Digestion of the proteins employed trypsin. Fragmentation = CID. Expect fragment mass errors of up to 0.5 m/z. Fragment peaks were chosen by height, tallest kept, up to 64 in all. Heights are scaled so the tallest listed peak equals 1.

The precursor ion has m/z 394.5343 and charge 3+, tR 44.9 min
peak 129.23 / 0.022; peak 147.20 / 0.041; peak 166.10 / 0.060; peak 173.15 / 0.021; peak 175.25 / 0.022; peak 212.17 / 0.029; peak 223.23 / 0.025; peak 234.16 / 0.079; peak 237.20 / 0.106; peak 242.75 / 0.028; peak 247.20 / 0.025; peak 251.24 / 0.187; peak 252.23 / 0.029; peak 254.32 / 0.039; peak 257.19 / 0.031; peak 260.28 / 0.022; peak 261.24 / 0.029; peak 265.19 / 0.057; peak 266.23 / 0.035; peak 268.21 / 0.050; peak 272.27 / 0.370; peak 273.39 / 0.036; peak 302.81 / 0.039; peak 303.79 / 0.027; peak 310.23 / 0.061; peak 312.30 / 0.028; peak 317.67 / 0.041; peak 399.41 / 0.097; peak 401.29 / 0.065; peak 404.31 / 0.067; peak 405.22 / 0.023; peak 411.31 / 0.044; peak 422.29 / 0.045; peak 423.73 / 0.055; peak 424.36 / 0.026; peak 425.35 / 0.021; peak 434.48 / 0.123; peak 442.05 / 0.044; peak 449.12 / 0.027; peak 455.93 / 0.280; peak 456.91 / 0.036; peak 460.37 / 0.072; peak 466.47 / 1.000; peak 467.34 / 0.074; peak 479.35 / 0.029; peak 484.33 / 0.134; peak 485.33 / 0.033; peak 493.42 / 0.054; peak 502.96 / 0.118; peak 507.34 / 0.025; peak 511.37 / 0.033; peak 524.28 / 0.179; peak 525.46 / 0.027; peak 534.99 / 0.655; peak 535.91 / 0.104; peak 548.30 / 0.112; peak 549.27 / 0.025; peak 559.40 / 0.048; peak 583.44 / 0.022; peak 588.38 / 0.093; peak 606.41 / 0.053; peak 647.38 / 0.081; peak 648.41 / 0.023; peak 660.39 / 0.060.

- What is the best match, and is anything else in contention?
  IHFHVM(+15.99)EPR
Estimated confidence: 99%

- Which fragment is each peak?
  466.47  y7++
534.99  y8++
272.27  y2
455.93  b7++
251.24  b2
548.30  y4
647.38  y5
401.29  y3
223.23  a2
549.27  y4 iso1
648.41  y5 iso1
175.25  y1

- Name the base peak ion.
  The peak at m/z 466.47 belongs to y7++, i.e. the last 7 residues (FHVMEPR), charge 2+.

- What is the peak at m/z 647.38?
  The signal at m/z 647.38 corresponds to y5, namely the last 5 residues (VMEPR), charge 1+.

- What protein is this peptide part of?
  MBL fold metallo-hydrolase (B9G79_02745, A0A1Z3N504, Bdellovibrio bacteriovorus), residues 164 to 172.